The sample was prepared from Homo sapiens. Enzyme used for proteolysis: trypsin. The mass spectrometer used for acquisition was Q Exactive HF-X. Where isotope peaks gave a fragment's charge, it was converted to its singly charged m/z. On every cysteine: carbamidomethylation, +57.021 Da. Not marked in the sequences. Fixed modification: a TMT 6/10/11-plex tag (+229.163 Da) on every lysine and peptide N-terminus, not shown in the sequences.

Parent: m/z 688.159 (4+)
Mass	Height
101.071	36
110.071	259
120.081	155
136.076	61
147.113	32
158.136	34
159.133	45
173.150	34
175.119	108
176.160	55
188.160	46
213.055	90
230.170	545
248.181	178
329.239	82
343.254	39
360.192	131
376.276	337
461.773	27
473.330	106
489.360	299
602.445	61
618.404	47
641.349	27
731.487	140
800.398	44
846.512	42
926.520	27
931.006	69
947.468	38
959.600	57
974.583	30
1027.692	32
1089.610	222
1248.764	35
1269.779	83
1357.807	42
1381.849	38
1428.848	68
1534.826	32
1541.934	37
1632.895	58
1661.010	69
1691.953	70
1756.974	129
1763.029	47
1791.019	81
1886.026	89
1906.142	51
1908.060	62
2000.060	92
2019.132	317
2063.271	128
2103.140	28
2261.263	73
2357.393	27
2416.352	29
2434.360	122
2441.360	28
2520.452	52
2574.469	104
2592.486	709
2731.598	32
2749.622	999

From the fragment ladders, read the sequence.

Neutral precursor mass: 2748.607 Da, from m/z 688.159 at charge 4+.

y series, reading in from the C-terminus, initial value water plus a proton (19.018):
y1 376.276: +357.258 = K(+229.16)
y2 489.360: +113.084 = L/I
y3 618.404: +129.044 = E
y4 731.487: +113.083 = L/I
y5 846.512: +115.025 = D
y6 959.600: +113.088 = L/I
y? 1661.010: +701.410 = an unread stretch
y? 2357.393: +696.383 = an unread stretch
Whole peptide (MH+) minus the last y ion: 392.22 = Y with the terminal +229.16

b series from the N-terminal end, starting value H+ (1.007):
b? 974.583: +973.576 = an unread stretch
b? 1089.610: +115.027 = D
b? 1691.953: +602.343 = an unread stretch
b? 1791.019: +99.066 = V
b? 2019.132: +228.113 = a gap that fits D + L/I, or E + V, or M + P (order open)
b? 2261.263: +242.131 = a gap that fits E + L/I (order open)
Between the last b ion and the whole peptide (MH+ - H2O): 470.34 = a gap that fits K(+229.16) + L/I (order open)

Between the cleavages of b 974.583 and y 2357.393, by the precursor mass: 581.35 = an unread stretch

These singly charged ions give only part of the sequence: Y<gap 581.35>D<gap 602.343>VLDLELK. I and L are not distinguished.

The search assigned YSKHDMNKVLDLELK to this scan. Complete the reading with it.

581.35 Da is SK(tmt)H, whose residues add up to 581.349.
602.343 Da is MNK(tmt), whose residues add up to 602.341.
Its calculated mass is 2748.602 Da, and the precursor gives 2748.607.

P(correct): 0.99
Marked peaks: y1 at 376.276, y2 at 489.360, y3 at 618.404, y4 at 731.487, y5 at 846.512, y6 at 959.600, y10 at 1661.010, y14 at 2357.393, b4 at 974.583, b5 at 1089.610, b8 at 1691.953, b9 at 1791.019, b11 at 2019.132, b13 at 2261.263, a9 at 1763.029, precursor at 2749.622, immonium H at 110.071, immonium Y at 136.076, intact tag at 230.170